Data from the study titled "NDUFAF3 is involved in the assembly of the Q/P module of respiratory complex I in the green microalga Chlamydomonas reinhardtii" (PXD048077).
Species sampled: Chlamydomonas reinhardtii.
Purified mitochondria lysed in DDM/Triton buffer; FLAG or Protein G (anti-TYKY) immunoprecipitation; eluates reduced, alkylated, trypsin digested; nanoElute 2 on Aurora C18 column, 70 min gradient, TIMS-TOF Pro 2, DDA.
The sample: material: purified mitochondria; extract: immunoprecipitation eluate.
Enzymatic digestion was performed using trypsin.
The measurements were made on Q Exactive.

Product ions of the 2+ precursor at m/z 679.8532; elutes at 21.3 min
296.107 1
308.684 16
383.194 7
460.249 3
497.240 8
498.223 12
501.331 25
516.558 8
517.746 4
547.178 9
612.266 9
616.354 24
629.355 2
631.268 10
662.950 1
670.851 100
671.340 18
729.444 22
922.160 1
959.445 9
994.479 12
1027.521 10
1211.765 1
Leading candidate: none found
Measured neutral mass: 1357.692 Da